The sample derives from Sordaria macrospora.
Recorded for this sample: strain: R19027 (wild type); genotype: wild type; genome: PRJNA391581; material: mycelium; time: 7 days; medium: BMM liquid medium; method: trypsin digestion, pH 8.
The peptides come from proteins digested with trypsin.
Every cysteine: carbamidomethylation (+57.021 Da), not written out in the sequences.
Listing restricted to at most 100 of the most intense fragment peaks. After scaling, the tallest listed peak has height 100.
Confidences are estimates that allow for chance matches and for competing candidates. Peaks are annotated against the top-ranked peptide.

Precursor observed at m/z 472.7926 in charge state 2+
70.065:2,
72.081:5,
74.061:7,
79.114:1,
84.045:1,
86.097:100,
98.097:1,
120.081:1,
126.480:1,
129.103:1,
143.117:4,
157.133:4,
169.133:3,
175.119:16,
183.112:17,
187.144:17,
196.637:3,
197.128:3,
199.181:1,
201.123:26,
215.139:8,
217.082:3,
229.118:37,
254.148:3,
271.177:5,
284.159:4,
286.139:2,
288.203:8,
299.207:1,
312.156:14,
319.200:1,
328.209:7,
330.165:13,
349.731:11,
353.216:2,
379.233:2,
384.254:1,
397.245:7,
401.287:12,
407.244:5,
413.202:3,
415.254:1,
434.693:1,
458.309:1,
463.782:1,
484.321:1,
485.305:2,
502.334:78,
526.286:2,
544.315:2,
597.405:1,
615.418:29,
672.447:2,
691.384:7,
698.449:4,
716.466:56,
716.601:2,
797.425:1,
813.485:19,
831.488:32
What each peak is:
175.12 → y1+ +R
288.20 → y2+ +L
401.29 → y3+ +L
502.33 → y4+ +T
615.42 → y5+ +L
716.47 → y6+ +T
831.49 → y7+ +D
229.12 → b2+ +LD
330.17 → b3+ +T
271.18 → y2-NH3+
484.32 → y4-H2O+
485.31 → y4-NH3+
597.41 → y5-H2O+
299.21 → y5-H2O++
698.45 → y6-H2O+
349.73 → y6-H2O++
813.49 → y7-H2O+
407.24 → y7-H2O++
312.16 → b3-H2O+
526.29 → b5-H2O+
201.12 → a2+
463.78 → parent-H2O++
187.14 → int. TL-CO
197.13 → int. TL-H2O
215.14 → int. TL
217.08 → int. DT
74.06 → immonium T
86.10 → immonium L/I
Leading candidate: LDTLTLLR (confidence 99%)
Modified residues: none | Elemental formula: C42H77N11O13 | Calculated monoisotopic mass: 943.5702 Da | Precursor mass error: +0.4 ppm | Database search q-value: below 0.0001 | From protein: CRAL-TRIO domain-containing protein (SMACR_03703, A0A8S9A4I2) | Protein positions: 51-58 | Species: Sordaria macrospora